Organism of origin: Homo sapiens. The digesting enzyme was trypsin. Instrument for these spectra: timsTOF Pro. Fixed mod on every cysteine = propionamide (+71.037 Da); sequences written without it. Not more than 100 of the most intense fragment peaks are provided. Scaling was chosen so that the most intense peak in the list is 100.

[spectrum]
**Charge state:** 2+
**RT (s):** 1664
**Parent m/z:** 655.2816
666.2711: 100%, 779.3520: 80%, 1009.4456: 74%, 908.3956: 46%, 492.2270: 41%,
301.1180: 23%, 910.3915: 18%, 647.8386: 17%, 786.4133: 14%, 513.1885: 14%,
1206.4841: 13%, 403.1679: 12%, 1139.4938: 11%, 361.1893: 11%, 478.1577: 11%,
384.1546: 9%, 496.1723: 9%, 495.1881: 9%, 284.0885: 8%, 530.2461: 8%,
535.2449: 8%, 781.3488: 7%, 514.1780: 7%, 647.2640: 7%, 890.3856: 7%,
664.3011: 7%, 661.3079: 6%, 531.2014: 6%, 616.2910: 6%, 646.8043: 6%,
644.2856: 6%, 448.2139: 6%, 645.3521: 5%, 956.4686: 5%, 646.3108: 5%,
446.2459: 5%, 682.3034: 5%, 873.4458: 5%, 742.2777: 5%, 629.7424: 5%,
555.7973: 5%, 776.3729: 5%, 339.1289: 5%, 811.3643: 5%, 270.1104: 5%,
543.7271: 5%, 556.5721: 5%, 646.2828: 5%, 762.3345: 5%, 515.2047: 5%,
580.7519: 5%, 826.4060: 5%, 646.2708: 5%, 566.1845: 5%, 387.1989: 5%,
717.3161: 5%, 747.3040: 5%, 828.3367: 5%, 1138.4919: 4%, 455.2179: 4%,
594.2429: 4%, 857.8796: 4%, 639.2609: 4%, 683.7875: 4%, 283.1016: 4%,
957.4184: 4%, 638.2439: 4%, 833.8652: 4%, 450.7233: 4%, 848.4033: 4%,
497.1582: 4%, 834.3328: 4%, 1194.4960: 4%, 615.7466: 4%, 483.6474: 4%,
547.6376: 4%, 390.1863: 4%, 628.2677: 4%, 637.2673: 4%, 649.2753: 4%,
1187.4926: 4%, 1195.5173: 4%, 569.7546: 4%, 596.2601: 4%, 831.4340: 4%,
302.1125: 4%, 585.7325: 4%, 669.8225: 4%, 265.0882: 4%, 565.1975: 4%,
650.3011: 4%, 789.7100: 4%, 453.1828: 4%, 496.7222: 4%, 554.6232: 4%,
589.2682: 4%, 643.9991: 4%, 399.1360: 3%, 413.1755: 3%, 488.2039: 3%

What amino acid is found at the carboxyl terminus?
Arginine, i.e. R.

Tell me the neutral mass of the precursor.
A neutral mass of 1308.549 Da follows from (m/z − 1.00728) × 2.

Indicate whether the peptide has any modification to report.
Modifications to report: none.

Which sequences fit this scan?
1. NGETELCMEGR - 99%

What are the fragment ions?
283.1016 is b3-H2O+ | 284.0885 is b3-NH3+ | 301.1180 is b3+ | 361.1893 is y3+ | 384.1546 is b4-H2O+ | 390.1863 is y6++ | 492.2270 is y4+ | 496.7222 is y8-NH3++ | 513.1885 is b5-H2O+ | 514.1780 is b5-NH3+ | 531.2014 is b5+ | 569.7546 is y9++ | 644.2856 is b6+ | 646.2708 is prec-H2O++ | 666.2711 is y5+ | 762.3345 is y6-NH3+ | 779.3520 is y6+ | 890.3856 is y7-H2O+ | 908.3956 is y7+ | 1009.4456 is y8+ | 1138.4919 is y9+ | 1195.5173 is y10+